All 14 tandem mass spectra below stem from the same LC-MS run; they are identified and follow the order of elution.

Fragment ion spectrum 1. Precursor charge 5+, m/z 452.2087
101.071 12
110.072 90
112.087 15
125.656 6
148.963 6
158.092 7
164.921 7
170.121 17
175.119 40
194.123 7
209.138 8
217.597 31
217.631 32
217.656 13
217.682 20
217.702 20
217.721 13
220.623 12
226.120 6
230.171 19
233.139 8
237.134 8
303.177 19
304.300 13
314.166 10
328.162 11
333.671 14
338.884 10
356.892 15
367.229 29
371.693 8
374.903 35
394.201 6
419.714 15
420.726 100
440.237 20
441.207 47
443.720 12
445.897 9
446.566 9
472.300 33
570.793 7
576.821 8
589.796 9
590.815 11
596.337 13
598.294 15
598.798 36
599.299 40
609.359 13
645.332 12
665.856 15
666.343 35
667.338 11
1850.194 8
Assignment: [TMT6plex]-HQC[Carbamidomethyl]MC[Carbamidomethyl]GNTHVHPEHAGR
Match probability: 90%
Monoisotopic mass: 2256.0050 Da
Backbone bonds with an ion: 7 of 16
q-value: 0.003
Taxon: Rattus norvegicus
Order taken from the database: Q2-C3, M4-N7, T8-H11, P12-E13, A15-G16
Annotated peaks:
m/z 101.071: immonium Q
m/z 110.072: immonium H
m/z 112.087: immonium R-NH3
m/z 158.092: y1-NH3
m/z 175.119: y1
m/z 220.623: y4++
m/z 230.171: intact tag
m/z 303.177: y3
m/z 328.162: b3++
m/z 333.671: y6++
m/z 367.229: b1
m/z 440.237: y4
m/z 570.793: y10++
m/z 666.343: y6

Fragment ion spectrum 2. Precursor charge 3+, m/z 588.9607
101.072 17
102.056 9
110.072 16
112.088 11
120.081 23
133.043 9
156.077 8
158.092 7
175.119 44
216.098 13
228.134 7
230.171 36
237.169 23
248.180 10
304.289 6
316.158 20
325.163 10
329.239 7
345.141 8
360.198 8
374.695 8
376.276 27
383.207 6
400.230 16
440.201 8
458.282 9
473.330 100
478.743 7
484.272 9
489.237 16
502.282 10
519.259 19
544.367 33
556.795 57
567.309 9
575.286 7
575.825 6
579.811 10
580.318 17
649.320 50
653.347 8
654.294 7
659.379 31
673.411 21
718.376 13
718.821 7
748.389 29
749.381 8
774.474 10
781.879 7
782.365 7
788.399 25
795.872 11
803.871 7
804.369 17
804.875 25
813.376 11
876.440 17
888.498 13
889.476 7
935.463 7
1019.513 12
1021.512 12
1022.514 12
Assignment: [TMT6plex]-VESNEFC[Carbamidomethyl]NRPQR
Match probability: 99%
Monoisotopic mass: 1763.8576 Da
Backbone bonds with an ion: 6 of 11
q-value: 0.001
Taxon: Rattus norvegicus
Order taken from the database: S3-E5, C7-R9, P10-Q11
Annotated peaks:
m/z 101.072: immonium Q
m/z 102.056: immonium E
m/z 112.088: immonium R-NH3
m/z 120.081: immonium F
m/z 133.043: immonium C(cam)
m/z 158.092: y1-NH3
m/z 175.119: y1
m/z 230.171: intact tag
m/z 329.239: b1
m/z 383.207: y3-NH3
m/z 400.230: y3
m/z 458.282: b2
m/z 489.237: y7++
m/z 653.347: y5-NH3
m/z 654.294: y10++
m/z 718.821: y11++
m/z 788.399: b5
m/z 795.872: b11++
m/z 813.376: y6-NH3
m/z 935.463: b6
Further peaks fit a co-eluting peptide: [TMT6plex]-NASM[Oxidation]VQSQEAPK[TMT6plex], 3+, precursor 588.65. Ions: y1 376.276, y2 473.330, b3 502.282, y3 544.367, b4 649.320, y4 673.411, b5 748.389, b6 876.440, y6 888.498

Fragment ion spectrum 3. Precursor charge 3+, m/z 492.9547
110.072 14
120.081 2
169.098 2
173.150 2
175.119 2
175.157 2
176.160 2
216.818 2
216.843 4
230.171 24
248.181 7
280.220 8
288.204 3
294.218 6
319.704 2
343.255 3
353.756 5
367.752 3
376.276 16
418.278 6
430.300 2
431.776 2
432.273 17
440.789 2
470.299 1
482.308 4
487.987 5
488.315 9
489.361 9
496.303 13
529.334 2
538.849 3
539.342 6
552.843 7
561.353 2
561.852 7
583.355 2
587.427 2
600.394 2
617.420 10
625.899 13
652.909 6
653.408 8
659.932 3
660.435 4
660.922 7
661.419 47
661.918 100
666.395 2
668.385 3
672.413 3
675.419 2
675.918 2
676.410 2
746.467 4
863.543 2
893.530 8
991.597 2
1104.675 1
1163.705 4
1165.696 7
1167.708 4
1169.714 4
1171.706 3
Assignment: [TMT6plex]-LELSHEYK[TMT6plex]
Match probability: 90%
Monoisotopic mass: 1475.8390 Da
Backbone bonds with an ion: 5 of 7
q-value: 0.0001
Taxon: Rattus norvegicus
Order taken from the database: E2-S4
Annotated peaks:
m/z 110.072: immonium H
m/z 230.171: intact tag
m/z 343.255: b1
m/z 376.276: y1
m/z 539.342: y2
m/z 668.385: y3
m/z 672.413: b4

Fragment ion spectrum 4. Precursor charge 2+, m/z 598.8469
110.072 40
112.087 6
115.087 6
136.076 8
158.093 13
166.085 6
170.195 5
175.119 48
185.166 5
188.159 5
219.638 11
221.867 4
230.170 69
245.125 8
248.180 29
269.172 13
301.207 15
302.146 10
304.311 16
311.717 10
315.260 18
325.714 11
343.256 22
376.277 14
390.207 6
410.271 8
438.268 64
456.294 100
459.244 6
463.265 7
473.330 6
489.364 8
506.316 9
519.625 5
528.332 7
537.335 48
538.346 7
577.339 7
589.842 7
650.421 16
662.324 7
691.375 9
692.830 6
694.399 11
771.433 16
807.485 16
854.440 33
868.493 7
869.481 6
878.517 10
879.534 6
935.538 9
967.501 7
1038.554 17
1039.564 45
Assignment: [TMT6plex]-IYSTLAGSR
Match probability: 99%
Monoisotopic mass: 1195.6764 Da
Backbone bonds with an ion: 7 of 8
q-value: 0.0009
Taxon: Rattus norvegicus
Order taken from the database: S3-T4
Annotated peaks:
m/z 112.087: immonium R-NH3
m/z 136.076: immonium Y
m/z 158.093: y1-NH3
m/z 175.119: y1
m/z 230.170: intact tag
m/z 245.125: y2-NH3
m/z 302.146: y3-NH3
m/z 315.260: a1
m/z 343.256: b1
m/z 390.207: y4
m/z 506.316: b2
m/z 589.842: p-H2O++
m/z 691.375: y7
m/z 694.399: b4
m/z 807.485: b5
m/z 854.440: y8
m/z 878.517: b6
m/z 935.538: b7

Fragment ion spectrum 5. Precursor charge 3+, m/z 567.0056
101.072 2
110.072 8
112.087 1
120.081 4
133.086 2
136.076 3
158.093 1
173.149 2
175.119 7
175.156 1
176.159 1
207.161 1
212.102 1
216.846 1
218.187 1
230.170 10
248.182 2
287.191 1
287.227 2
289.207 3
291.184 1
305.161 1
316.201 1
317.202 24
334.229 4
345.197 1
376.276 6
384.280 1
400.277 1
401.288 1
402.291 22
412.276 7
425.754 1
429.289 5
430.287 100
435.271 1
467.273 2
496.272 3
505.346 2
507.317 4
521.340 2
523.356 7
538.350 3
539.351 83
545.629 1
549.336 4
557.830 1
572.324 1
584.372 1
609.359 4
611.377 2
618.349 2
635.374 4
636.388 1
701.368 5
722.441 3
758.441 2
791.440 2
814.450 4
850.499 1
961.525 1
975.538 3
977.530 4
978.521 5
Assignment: [TMT6plex]-HEIIQTLQMK[TMT6plex]
Match probability: 90%
Monoisotopic mass: 1697.9904 Da
Backbone bonds with an ion: 7 of 9
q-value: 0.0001
Taxon: Rattus norvegicus
Order taken from the database: H1-E2, T6-L7
Annotated peaks:
m/z 101.072: immonium Q
m/z 110.072: immonium H
m/z 230.170: intact tag
m/z 376.276: y1
m/z 425.754: b5++
m/z 467.273: b6-H2O++
m/z 496.272: b2
m/z 507.317: y2
m/z 609.359: b3
m/z 618.349: y3-NH3
m/z 635.374: y3
m/z 722.441: b4
m/z 850.499: b5

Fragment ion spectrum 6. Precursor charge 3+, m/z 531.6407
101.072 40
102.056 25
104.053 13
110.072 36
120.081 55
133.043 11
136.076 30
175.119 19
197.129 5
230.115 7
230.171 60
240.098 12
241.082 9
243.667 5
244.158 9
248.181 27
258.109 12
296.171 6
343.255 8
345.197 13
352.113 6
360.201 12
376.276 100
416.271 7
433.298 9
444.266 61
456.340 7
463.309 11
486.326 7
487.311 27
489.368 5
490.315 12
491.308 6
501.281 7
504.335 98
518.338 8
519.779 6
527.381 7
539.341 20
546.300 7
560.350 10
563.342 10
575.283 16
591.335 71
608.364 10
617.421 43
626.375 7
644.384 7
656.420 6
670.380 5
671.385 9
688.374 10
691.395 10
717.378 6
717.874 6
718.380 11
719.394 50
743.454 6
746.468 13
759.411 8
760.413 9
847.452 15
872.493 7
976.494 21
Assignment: [TMT6plex]-DVFQQEIQK[TMT6plex]
Match probability: 99%
Monoisotopic mass: 1591.8976 Da
Backbone bonds with an ion: 8 of 8
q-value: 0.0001
Taxon: Rattus norvegicus
Order taken from the database: none
Annotated peaks:
m/z 101.072: immonium Q
m/z 102.056: immonium E
m/z 120.081: immonium F
m/z 230.115: internal QE-CO
m/z 230.171: intact tag
m/z 240.098: internal QE-H2O
m/z 244.158: y2-NH3++
m/z 258.109: internal QE
m/z 345.197: b1
m/z 376.276: y1
m/z 416.271: a2
m/z 444.266: b2
m/z 486.326: y2-H2O
m/z 487.311: y2-NH3
m/z 504.335: y2
m/z 563.342: a3
m/z 591.335: b3
m/z 617.421: y3
m/z 691.395: a4
m/z 719.394: b4
m/z 746.468: y4
m/z 847.452: b5
m/z 976.494: b6

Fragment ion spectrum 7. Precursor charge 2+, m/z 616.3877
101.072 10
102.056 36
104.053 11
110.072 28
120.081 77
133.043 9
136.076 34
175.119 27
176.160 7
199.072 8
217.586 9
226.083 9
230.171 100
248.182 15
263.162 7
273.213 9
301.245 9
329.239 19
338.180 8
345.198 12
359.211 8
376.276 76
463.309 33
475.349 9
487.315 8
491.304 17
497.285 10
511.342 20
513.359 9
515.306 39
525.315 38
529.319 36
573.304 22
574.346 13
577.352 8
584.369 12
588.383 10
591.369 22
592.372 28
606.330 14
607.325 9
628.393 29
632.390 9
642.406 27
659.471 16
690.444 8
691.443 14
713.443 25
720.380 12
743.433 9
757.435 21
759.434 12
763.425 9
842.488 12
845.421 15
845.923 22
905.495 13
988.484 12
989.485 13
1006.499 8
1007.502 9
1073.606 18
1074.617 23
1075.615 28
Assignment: [TMT6plex]-DLDLAVK[TMT6plex]
Match probability: 90%
Monoisotopic mass: 1230.7589 Da
Backbone bonds with an ion: 4 of 6
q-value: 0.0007
Taxon: Rattus norvegicus
Order taken from the database: L2-D3, L4-A5
Annotated peaks:
m/z 230.171: intact tag
m/z 345.198: b1
m/z 376.276: y1
m/z 475.349: y2
m/z 573.304: b3
m/z 659.471: y4
m/z 757.435: b5

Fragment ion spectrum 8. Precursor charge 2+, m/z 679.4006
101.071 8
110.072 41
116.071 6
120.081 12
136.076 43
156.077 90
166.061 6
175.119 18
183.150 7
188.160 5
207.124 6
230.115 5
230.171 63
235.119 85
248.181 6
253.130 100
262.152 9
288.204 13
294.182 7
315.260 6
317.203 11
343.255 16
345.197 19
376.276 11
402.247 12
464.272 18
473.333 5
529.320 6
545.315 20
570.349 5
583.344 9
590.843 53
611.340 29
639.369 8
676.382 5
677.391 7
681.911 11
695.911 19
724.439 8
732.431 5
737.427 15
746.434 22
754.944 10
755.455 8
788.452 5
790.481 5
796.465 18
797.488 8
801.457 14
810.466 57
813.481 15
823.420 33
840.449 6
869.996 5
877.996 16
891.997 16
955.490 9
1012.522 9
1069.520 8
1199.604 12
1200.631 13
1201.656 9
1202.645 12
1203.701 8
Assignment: [TMT6plex]-LSDPLVLESR
Match probability: 90%
Monoisotopic mass: 1356.7816 Da
Backbone bonds with an ion: 5 of 9
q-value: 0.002
Taxon: Rattus norvegicus
Order taken from the database: S2-D3, P4-L5, V6-E8
Annotated peaks:
m/z 175.119: y1
m/z 230.171: intact tag
m/z 262.152: y2
m/z 315.260: a1
m/z 343.255: b1
m/z 545.315: b3
m/z 755.455: b5
m/z 796.465: y7-NH3
m/z 813.481: y7

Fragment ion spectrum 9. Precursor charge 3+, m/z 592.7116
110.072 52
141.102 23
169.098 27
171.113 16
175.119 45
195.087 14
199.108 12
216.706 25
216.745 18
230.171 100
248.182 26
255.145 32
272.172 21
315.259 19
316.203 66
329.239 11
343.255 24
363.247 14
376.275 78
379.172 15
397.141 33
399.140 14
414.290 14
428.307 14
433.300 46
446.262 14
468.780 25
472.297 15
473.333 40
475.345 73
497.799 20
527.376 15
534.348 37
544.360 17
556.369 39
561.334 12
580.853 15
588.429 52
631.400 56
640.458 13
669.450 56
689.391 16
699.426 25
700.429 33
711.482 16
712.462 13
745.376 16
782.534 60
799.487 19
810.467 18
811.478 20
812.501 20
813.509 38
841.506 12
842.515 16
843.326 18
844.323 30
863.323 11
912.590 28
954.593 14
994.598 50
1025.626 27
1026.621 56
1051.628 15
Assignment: [TMT6plex]-VVQLLPDGHLVK[TMT6plex]
Match probability: 99%
Monoisotopic mass: 1775.1075 Da
Backbone bonds with an ion: 9 of 11
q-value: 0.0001
Taxon: Rattus norvegicus
Order taken from the database: P6-G8
Annotated peaks:
m/z 110.072: immonium H
m/z 230.171: intact tag
m/z 329.239: b1
m/z 363.247: y4++
m/z 376.275: y1
m/z 428.307: b2
m/z 475.345: y2
m/z 497.799: y7++
m/z 556.369: b3
m/z 588.429: y3
m/z 669.450: b4
m/z 782.534: b5
m/z 1051.628: b8

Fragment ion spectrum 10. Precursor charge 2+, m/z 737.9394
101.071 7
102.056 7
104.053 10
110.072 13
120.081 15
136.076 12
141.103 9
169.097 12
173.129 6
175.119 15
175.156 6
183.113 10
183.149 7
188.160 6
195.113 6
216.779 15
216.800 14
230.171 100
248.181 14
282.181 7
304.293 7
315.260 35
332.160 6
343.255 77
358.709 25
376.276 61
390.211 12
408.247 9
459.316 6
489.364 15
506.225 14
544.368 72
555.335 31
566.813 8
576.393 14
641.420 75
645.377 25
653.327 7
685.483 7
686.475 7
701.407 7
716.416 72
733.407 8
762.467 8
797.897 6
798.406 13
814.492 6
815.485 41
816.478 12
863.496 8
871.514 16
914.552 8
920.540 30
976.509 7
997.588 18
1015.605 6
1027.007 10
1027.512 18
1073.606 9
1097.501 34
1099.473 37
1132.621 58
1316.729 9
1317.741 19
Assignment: [TMT6plex]-LPDGTWSLK[TMT6plex]
Match probability: 99%
Monoisotopic mass: 1473.8597 Da
Backbone bonds with an ion: 6 of 8
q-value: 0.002
Taxon: Rattus norvegicus
Order taken from the database: P2-D3, G4-T5
Annotated peaks:
m/z 230.171: intact tag
m/z 315.260: a1
m/z 343.255: b1
m/z 376.276: y1
m/z 489.364: y2
m/z 555.335: b3
m/z 566.813: y8++
m/z 576.393: y3
m/z 762.467: y4
m/z 920.540: y6
m/z 1132.621: y8

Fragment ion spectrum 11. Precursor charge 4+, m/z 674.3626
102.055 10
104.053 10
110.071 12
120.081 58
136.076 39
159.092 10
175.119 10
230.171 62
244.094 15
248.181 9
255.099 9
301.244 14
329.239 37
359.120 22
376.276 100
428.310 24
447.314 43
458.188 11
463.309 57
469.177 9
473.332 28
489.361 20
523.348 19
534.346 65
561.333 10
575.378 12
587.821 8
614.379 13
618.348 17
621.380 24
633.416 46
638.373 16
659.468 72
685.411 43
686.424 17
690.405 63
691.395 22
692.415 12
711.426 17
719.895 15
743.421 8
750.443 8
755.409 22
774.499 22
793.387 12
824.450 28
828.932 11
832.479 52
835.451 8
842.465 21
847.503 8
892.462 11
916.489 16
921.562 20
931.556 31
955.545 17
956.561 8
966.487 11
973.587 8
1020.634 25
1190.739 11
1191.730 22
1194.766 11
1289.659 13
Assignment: [TMT6plex]-K[TMT6plex]FC[Carbamidomethyl]TTGIDGAM[Oxidation]TIWDFK[TMT6plex]
Match probability: 90%
Monoisotopic mass: 2693.4166 Da
Backbone bonds with an ion: 7 of 16
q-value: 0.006
Taxon: Rattus norvegicus
Order taken from the database: K1-G9, T12-I13
Annotated peaks:
m/z 104.053: immonium M
m/z 120.081: immonium F
m/z 159.092: immonium W
m/z 230.171: intact tag
m/z 376.276: y1
m/z 523.348: y2
m/z 638.373: y3
m/z 719.895: b9++
m/z 755.409: b10++
m/z 824.450: y4
m/z 828.932: b11++

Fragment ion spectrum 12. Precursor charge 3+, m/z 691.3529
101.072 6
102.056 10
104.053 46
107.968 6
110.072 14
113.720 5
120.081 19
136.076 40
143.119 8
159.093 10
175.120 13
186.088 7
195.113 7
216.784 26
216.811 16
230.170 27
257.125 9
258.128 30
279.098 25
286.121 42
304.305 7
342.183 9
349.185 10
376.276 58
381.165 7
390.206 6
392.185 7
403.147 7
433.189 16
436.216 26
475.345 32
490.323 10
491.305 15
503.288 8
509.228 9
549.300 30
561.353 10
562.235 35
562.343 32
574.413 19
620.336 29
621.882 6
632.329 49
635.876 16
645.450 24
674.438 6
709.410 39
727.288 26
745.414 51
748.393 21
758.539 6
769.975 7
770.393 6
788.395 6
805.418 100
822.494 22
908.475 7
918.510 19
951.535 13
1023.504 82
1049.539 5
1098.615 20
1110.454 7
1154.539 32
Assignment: [TMT6plex]-C[Carbamidomethyl]LEIYDMIGQAISSSR
Match probability: 99%
Monoisotopic mass: 2071.0281 Da
Backbone bonds with an ion: 14 of 15
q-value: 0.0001
Order taken from the database: none
Annotated peaks:
m/z 101.072: immonium Q
m/z 102.056: immonium E
m/z 104.053: immonium M
m/z 136.076: immonium Y
m/z 175.120: y1
m/z 186.088: internal GQ
m/z 230.170: intact tag
m/z 257.125: internal GQA
m/z 279.098: internal YD
m/z 349.185: y3
m/z 390.206: b1
m/z 392.185: internal IYD
m/z 436.216: y4
m/z 503.288: b2
m/z 549.300: y5
m/z 620.336: y6
m/z 632.329: b3
m/z 745.414: b4
m/z 748.393: y7
m/z 788.395: y8-NH3
m/z 805.418: y8
m/z 908.475: b5
m/z 918.510: y9
m/z 1023.504: b6
m/z 1049.539: y10
m/z 1154.539: b7

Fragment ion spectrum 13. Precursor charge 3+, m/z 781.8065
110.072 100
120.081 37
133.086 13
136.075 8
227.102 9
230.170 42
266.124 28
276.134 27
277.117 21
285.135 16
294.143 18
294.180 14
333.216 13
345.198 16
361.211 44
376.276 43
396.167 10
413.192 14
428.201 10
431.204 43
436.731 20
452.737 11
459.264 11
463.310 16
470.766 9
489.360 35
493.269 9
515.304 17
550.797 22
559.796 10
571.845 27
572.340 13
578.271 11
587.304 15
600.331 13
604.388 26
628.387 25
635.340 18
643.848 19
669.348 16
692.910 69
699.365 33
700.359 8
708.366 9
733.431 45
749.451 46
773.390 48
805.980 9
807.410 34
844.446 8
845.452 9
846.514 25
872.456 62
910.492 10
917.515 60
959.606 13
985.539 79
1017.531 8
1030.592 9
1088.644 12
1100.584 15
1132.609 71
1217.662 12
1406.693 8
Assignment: [TMT6plex]-K[TMT6plex]ESPELLELIEDLK[TMT6plex]
Match probability: 99%
Monoisotopic mass: 2342.3917 Da
Backbone bonds with an ion: 9 of 13
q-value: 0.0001
Taxon: Rattus norvegicus
Order taken from the database: K1-E5
Annotated peaks:
m/z 230.170: intact tag
m/z 294.180: y3-NH3++
m/z 376.276: y1
m/z 489.360: y2
m/z 515.304: b5++
m/z 571.845: b6++
m/z 604.388: y3
m/z 628.387: b7++
m/z 692.910: b8++
m/z 733.431: y4
m/z 749.451: b9++
m/z 846.514: y5
m/z 959.606: y6
m/z 1088.644: y7

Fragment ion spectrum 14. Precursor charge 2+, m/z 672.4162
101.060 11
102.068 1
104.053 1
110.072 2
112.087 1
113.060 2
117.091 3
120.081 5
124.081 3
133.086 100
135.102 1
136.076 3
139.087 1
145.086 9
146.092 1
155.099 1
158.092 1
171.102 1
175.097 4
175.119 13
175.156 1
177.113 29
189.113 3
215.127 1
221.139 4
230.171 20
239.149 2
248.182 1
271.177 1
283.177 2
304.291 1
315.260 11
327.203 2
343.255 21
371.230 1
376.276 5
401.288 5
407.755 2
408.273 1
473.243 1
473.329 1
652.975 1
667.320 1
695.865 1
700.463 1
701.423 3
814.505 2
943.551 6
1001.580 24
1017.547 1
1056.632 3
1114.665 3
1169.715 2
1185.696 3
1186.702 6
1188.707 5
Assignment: [TMT6plex]-LPNFLELIR
Match probability: 98%
Monoisotopic mass: 1342.8176 Da
Backbone bonds with an ion: 6 of 8
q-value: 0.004
Taxon: Rattus norvegicus
Order taken from the database: P2-F4
Annotated peaks:
m/z 112.087: immonium R-NH3
m/z 120.081: immonium F
m/z 158.092: y1-NH3
m/z 175.119: y1
m/z 230.171: intact tag
m/z 271.177: y2-NH3
m/z 315.260: a1
m/z 343.255: b1
m/z 401.288: y3
m/z 701.423: b4
m/z 814.505: b5
m/z 943.551: b6
m/z 1001.580: y8
m/z 1056.632: b7
m/z 1169.715: b8

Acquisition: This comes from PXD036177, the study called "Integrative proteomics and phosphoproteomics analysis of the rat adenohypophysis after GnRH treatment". Organism(s): Rattus norvegicus. Recorded for this sample: material: adenohypophysis; multiplexed conditions: negative control and GnRH (gonadorelin) treated. The digesting enzyme was trypsin. The instrument was Q Exactive HF, and the fragmentation method was HCD.